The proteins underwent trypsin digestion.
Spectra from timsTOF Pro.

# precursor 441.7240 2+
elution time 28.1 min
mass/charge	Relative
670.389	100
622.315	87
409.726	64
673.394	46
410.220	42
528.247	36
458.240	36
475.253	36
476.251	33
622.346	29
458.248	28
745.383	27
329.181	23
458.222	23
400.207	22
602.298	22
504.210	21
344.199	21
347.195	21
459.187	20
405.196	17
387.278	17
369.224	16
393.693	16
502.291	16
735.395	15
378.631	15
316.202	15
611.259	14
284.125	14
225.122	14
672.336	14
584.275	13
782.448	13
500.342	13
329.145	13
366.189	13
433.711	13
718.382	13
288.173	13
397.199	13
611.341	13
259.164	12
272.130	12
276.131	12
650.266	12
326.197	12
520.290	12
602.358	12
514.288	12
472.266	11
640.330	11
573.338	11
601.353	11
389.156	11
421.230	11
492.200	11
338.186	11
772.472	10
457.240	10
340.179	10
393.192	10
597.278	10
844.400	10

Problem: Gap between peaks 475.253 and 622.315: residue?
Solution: It works out to 147.062, which fits phenylalanine (F) (residue mass 147.068).

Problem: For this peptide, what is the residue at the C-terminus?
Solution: Lysine [K].

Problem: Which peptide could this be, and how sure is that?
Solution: M[Oxidation]LFQEAK [confident]

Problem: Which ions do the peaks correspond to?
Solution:
mz,ion
622.315,y5
409.726,p-64^2
475.253,y4
329.181,y3-18
458.222,y4-17
344.199,b3-64
347.195,y3
735.395,y6
672.336,b6-64
718.382,y6-17
457.240,y4-18